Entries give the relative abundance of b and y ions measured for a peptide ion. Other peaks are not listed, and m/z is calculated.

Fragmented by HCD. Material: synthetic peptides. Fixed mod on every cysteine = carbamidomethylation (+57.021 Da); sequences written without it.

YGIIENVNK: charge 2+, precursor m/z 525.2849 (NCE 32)
147.11:60 "y1+"
221.09:460 "b2+"
261.16:310 "y2+"
334.18:260 "b3+"
358.70:30 "y6++"
360.22:110 "y3+"
415.24:20 "y7++"
447.26:10 "b4+"
474.27:250 "y4+"
603.31:640 "y5+"
716.39:1000 "y6+"
829.48:210 "y7+"
886.50:550 "y8+"

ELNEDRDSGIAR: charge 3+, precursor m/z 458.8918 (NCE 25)
175.12:30 "y1+"
180.12:10 "y3++"
208.63:20 "y4++"
243.13:40 "b2+"
246.16:140 "y2+"
252.15:10 "y5++"
359.24:60 "y3+"
387.71:90 "y7++"
416.26:150 "y4+"
445.23:490 "y8++"
503.29:70 "y5+"
509.75:400 "y9++"
566.77:1000 "y10++"
618.32:40 "y6+"
623.31:60 "y11++"

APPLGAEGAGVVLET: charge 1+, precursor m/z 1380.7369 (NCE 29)
169.10:70 "b2+"
266.15:50 "b3+"
362.19:10 "y3+"
379.23:40 "b4+"
436.26:240 "b5+"
461.26:20 "y4+"
507.29:180 "b6+"
636.34:400 "b7+"
688.39:10 "y7+"
693.36:350 "b8+"
745.41:50 "y8+"
764.39:600 "b9+"
821.42:370 "b10+"
874.45:60 "y9+"
920.48:1000 "b11+"
945.49:20 "y10+"
1002.51:30 "y11+"
1019.55:830 "b12+"
1132.64:380 "b13+"
1212.65:150 "y13+"
1261.68:340 "b14+"
1309.70:260 "y14+"

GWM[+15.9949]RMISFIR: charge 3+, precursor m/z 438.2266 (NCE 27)
175.12:130 "y1+"
244.11:210 "b2+"
274.13:110 "b4++"
288.20:100 "y2+"
339.65:60 "b5++"
435.27:160 "y3+"
461.77:130 "y7++"
522.30:940 "y4+"
535.29:1000 "y8++"
547.24:90 "b4+"
635.39:150 "y5+"
678.29:170 "b5+"
878.40:30 "b7+"

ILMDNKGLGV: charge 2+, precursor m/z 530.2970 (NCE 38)
118.09:190 "y1+"
175.11:290 "y2+"
227.18:1000 "b2+"
288.19:30 "y3+"
345.21:20 "y4+"
358.22:10 "b3+"
473.31:600 "y5+"
587.35:470 "y6+"
702.38:590 "y7+"
772.40:210 "b7+"
833.42:760 "y8+"
885.49:30 "b8+"
946.50:180 "y9+"

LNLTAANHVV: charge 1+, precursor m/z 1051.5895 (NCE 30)
228.13:190 "b2+"
341.22:50 "b3+"
354.21:450 "y3+"
442.27:70 "b4+"
468.26:260 "y4+"
513.30:80 "b5+"
539.29:200 "y5+"
584.34:120 "b6+"
610.33:190 "y6+"
698.38:160 "b7+"
711.38:100 "y7+"
824.46:80 "y8+"
835.44:1000 "b8+"
934.51:650 "b9+"

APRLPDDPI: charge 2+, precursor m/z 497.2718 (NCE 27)
229.15:690 "y2+"
325.20:30 "b3+"
344.18:50 "y3+"
383.20:90 "b7++"
431.72:140 "b8++"
438.28:50 "b4+"
461.75:20 "y8++"
556.26:20 "y5+"
650.36:120 "b6+"
765.39:1000 "b7+"
825.45:20 "y7+"
862.44:40 "b8+"

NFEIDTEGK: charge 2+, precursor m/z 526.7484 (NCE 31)
147.11:170 "y1+"
204.13:230 "y2+"
262.12:320 "b2+"
333.18:140 "y3+"
391.16:210 "b3+"
434.22:270 "y4+"
469.73:60 "y8++"
549.25:470 "y5+"
662.34:790 "y6+"
791.38:1000 "y7+"
938.45:80 "y8+"

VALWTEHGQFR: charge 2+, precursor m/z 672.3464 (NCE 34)
171.11:280 "b2+"
175.12:290 "y1+"
284.20:170 "b3+"
322.67:120 "y5++"
437.71:120 "y7++"
470.28:70 "b4+"
507.27:300 "y4+"
530.75:290 "y8++"
587.29:220 "y9++"
622.81:170 "y10++"
644.33:490 "y5+"
773.37:380 "y6+"
874.42:1000 "y7+"
1060.50:440 "y8+"
1173.58:110 "y9+"

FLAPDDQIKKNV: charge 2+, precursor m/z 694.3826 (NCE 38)
118.09:20 "y1+"
232.13:90 "y2+"
261.16:1000 "b2+"
332.20:70 "b3+"
360.22:170 "y3+"
422.75:30 "y7++"
480.26:30 "y8++"
488.32:320 "y4+"
514.77:30 "b9++"
528.79:270 "y9++"
564.31:50 "y10++"
601.40:80 "y5+"
729.46:40 "y6+"
844.49:100 "y7+"
959.52:130 "y8+"
1028.54:20 "b9+"
1056.57:230 "y9+"
1127.61:90 "y10+"

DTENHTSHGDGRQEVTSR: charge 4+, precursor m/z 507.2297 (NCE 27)
217.08:214 "b2+"
414.54:143 "y11+++"
461.69:143 "b8++"
466.75:643 "y8++"
477.23:143 "y13+++"
522.92:286 "y14+++"
524.26:143 "y9++"
547.71:143 "b10++"
552.77:714 "y10++"
560.93:500 "y15+++"
603.95:1000 "y16+++"
621.30:143 "y11++"
664.82:71 "y12++"
715.34:143 "y13++"